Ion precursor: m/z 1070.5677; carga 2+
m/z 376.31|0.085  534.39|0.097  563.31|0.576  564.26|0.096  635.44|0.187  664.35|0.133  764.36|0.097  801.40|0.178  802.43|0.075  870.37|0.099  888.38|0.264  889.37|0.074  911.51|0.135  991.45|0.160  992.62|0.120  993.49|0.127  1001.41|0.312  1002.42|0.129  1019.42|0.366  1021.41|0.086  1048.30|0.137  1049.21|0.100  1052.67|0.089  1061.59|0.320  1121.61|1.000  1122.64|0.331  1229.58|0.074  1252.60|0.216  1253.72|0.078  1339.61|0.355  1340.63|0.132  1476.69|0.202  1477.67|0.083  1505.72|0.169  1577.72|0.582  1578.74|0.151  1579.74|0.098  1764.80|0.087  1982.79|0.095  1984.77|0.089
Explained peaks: 376.31 is y1; 534.39 is y3; 635.44 is y4; 764.36 is y5; 911.51 is y6; 1121.61 is y8; 1252.60 is y9; 1339.61 is y10; 1476.69 is y11; 1577.72 is y12; 563.31 is b3; 664.35 is b4; 801.40 is b5; 888.38 is b6; 1019.42 is b7; 1229.58 is b9; 1505.72 is b11; 1764.80 is b14; 870.37 is b6-H2O; 1001.41 is b7-H2O; 991.45 is a7; 1061.59 is precursor-H2O^2+; 564.26 is b3 iso1; 802.43 is b5 iso1; 889.37 is b6 iso1; 1002.42 is b7-H2O iso1; 1122.64 is y8 iso1; 1253.72 is y9 iso1; 1340.63 is y10 iso1; 1477.67 is y11 iso1; 1578.74 is y12 iso1
Rank 1: [TMT6plex]-FADTHSMPLFETSAK[TMT6plex] (confidence 0.99)
Modified residues: a TMT 6/10/11-plex tag on the N-terminus and a TMT 6/10/11-plex tag on K15 | Matched intensity: 88% | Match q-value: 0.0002 | Observed mass: 2139.121 Da | Order not shown by the fragments: F1-D3, P8-L9, S13-A14

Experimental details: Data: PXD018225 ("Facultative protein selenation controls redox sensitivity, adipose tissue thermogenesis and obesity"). The sample material stems from Mus musculus. Digestion of the proteins employed trypsin. Acquisition: CID on LTQ Orbitrap Velos. Low-resolution MS/MS; allow 0.5 m/z on fragment masses.